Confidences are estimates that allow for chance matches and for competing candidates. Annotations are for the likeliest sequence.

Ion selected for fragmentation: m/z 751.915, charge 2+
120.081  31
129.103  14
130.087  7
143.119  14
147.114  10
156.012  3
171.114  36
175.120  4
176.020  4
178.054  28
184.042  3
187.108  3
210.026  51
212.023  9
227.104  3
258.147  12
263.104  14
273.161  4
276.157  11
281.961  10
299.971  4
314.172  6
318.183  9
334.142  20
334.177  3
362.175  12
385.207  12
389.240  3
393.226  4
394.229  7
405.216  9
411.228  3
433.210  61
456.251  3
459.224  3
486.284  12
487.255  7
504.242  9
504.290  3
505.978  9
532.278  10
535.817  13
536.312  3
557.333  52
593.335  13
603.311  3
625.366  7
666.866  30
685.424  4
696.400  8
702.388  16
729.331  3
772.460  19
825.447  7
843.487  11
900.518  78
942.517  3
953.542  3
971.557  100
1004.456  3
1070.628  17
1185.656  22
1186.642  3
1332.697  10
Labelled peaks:
- Imm-F, 120.081
- y1-H2O, 129.103
- y1-NH3, 130.087
- a2, 143.119
- y1, 147.114
- b2, 171.114
- y2-H2O, 258.147
- internal FD, 263.104
- y2, 276.157
- internal AIE, 314.172
- b3, 318.183
- internal AFD, 334.142
- internal FDV, 362.175
- y3, 389.240
- a4, 405.216
- internal PAIE, 411.228
- b4, 433.210
- y10++, 486.284
- b5, 532.278
- y11++, 535.817
- y5, 557.333
- y12++, 593.335
- b6, 603.311
- y13++, 666.866
- y6, 685.424
- y14++, 702.388
- y7, 772.460
- y9, 900.518
- y10-H2O, 953.542
- y10, 971.557
- y11, 1070.628
- y12, 1185.656
First choice: VAFDVAGASKPAIEK - high
Intensity explained: 73%; Bond coverage: 12 of 14; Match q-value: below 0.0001; Observed mass: 1501.815 Da; Order not shown by the fragments: G7-A8, P11-A12

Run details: The digestion used trypsin. The mass spectrometer used for acquisition was Q Exactive.